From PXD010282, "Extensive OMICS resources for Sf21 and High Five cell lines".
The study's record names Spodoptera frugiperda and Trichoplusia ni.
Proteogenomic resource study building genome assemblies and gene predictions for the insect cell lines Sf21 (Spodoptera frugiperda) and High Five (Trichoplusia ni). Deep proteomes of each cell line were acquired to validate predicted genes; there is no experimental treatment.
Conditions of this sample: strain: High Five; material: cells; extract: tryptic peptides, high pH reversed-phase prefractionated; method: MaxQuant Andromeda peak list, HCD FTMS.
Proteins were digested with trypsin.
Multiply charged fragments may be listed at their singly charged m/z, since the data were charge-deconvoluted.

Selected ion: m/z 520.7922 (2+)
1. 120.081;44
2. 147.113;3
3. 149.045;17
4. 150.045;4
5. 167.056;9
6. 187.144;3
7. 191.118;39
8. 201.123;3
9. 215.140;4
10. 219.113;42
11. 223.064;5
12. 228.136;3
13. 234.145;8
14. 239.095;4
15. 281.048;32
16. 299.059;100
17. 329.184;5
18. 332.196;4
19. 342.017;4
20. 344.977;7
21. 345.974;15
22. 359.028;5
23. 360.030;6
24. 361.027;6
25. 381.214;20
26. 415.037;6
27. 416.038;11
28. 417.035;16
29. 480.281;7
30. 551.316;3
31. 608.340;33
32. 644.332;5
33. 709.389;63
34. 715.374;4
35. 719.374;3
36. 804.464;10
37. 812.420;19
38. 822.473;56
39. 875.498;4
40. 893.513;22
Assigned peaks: y1 +K = 147.113, y2 +S = 234.145, y3 +F = 381.214, y4 +V = 480.281, y5 +A = 551.316, y6 +G = 608.340, y7 +T = 709.389, y8 +L = 822.473, y9 +A = 893.513, b2 +FA = 219.113, b3 +L = 332.196, y8-H2O = 804.464, y9-H2O = 875.498, a2 = 191.118, int LT-CO = 187.144, int LT = 215.140, int GAV = 228.136, int TGAV = 329.184, F immonium = 120.081
Proposed sequence: FALTGAVFSK
Est. probability: 0.99
Other possibilities: n/a
Mods: none | Formula: C50H77N11O13 | Calculated monoisotopic mass: 1039.5702 Da | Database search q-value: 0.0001 | Protein match: Multifunctional fusion protein (LOC113493698, A0A7E5VGP8) | Protein positions: 478-487 | Species: Trichoplusia ni | Residues the ladder does not order: none